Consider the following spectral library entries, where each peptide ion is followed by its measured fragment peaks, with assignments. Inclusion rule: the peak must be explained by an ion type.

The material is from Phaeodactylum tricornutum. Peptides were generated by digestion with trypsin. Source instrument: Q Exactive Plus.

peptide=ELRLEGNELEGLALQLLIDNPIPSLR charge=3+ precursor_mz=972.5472
201.123 = 69 [SL internal]
215.138 = 55 [a2]
227.176 = 67 [LL internal]
228.133 = 54 [y4-NH3²⁺]
242.149 = 368 [LQ internal]
243.131 = 63 [b2]
300.155 = 81 [LEG internal]
313.184 = 64 [ALQ internal]
355.231 = 80 [LQL internal]
455.260 = 105 [y4-NH3]
472.286 = 999 [y4]
620.809 = 289 [b11²⁺]
677.351 = 136 [b12²⁺]
682.422 = 552 [y6]
712.868 = 97 [b13²⁺]
796.462 = 514 [y7]
889.989 = 109 [b16²⁺]
911.487 = 659 [y8]
923.450 = 66 [b8-H2O]
941.469 = 270 [b8]
1024.573 = 501 [y9]
1054.549 = 98 [b9]
1137.661 = 486 [y10]
1183.590 = 118 [b10]
1240.609 = 285 [b11]
1250.732 = 126 [y11]
1353.713 = 85 [b12]
1354.708 = 88 [b12+i]
1378.797 = 224 [y12]
1424.736 = 219 [b13]
1425.742 = 317 [b13+i]
1537.832 = 76 [b14]
How sure: 99%

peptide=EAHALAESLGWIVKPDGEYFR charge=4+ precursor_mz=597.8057
171.112 = 32 [LG internal]
173.128 = 72 [SL-CO internal]
175.118 = 83 [y1]
183.112 = 27 [SL-H2O internal]
185.164 = 77 [IV-CO internal]
201.122 = 70 [SL internal]
209.102 = 47 [AH internal]
213.159 = 31 [IV internal]
216.112 = 132 [GW-CO internal]
228.169 = 128 [VK internal]
244.107 = 423 [GW internal]
272.174 = 88 [WI-CO internal]
300.169 = 68 [WI internal]
320.133 = 41 [b3-H2O]
322.185 = 32 [y2]
338.144 = 123 [b3]
357.190 = 190 [LGW internal]
381.188 = 36 [a4]
391.169 = 77 [b4-H2O]
409.180 = 176 [b4]
442.197 = 87 [y7²⁺]
485.247 = 74 [y3]
504.253 = 79 [b5-H2O]
506.247 = 209 [y8²⁺]
522.265 = 164 [b5]
555.781 = 37 [y9²⁺]
556.279 = 39 [y9²⁺+i]
575.297 = 52 [b6-H2O]
593.302 = 156 [b6]
612.322 = 97 [y10²⁺]
671.312 = 264 [y5]
705.359 = 69 [y11²⁺]
722.344 = 122 [b7]
733.873 = 143 [y12²⁺]
786.340 = 67 [y6]
791.363 = 201 [b8-H2O]
809.376 = 175 [b8]
883.391 = 999 [y7]
979.475 = 76 [b10]
1011.487 = 214 [y8]
1110.555 = 133 [y9]
1223.636 = 37 [y10]
How sure: 99%

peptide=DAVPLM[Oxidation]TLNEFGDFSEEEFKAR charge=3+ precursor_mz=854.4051
187.071 = 999 [b2]
246.155 = 271 [y2]
268.164 = 172 [AVP internal]
286.144 = 231 [b3]
320.123 = 175 [FGD internal]
358.179 = 460 [PLM[Oxidation] internal]
374.248 = 212 [y3]
459.227 = 223 [PLM[Oxidation]T internal]
498.237 = 190 [y8²⁺]
521.319 = 273 [y4]
571.774 = 94 [y9²⁺]
650.362 = 361 [y5]
657.800 = 182 [y11²⁺]
686.356 = 109 [PLM[Oxidation]TLN internal]
731.332 = 214 [y12²⁺]
779.398 = 509 [y6]
908.444 = 322 [y7]
995.477 = 786 [y8]
1142.542 = 469 [y9]
1257.571 = 275 [y10]
1314.600 = 850 [y11]
1590.718 = 98 [y13]
1704.768 = 298 [y14]
How sure: 90%

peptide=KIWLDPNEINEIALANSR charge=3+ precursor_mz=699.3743
157.133 = 82 [IA-CO internal]
158.092 = 36 [y1-NH3]
159.091 = 107 [immonium W]
175.118 = 112 [y1]
185.128 = 99 [IA internal]
212.102 = 104 [PN internal]
213.086 = 42 [DP internal]
216.096 = 56 [NE-CO internal]
226.081 = 113 [NE-H2O internal]
228.133 = 45 [IN internal]
242.185 = 47 [b2]
244.090 = 146 [NE internal]
245.124 = 37 [y2-NH3]
262.149 = 41 [y2]
272.175 = 38 [IW-CO internal]
300.170 = 51 [IW internal]
341.144 = 159 [PNE internal]
357.175 = 71 [NEI internal]
359.164 = 56 [y3-NH3]
376.191 = 116 [y3]
415.195 = 50 [WLD internal]
428.263 = 44 [b3]
430.202 = 37 [y4-NH3]
447.229 = 352 [y4]
454.228 = 53 [PNEI internal]
456.170 = 67 [DPNE internal]
498.758 = 38 [b8²⁺]
541.350 = 90 [b4]
543.286 = 40 [y5-NH3]
560.312 = 385 [y5]
568.270 = 36 [PNEIN internal]
614.325 = 36 [y6-NH3]
631.349 = 999 [y6]
638.365 = 39 [b5-H2O]
656.374 = 264 [b5]
676.843 = 47 [b11²⁺]
697.311 = 60 [PNEINE internal]
744.432 = 326 [y7]
867.469 = 108 [b7]
873.474 = 145 [y8]
969.511 = 37 [y9-H2O]
970.492 = 52 [y9-NH3]
979.488 = 39 [b8-NH3]
987.517 = 340 [y9]
996.510 = 254 [b8]
1109.594 = 86 [b9]
1352.678 = 74 [b11]
How sure: 99%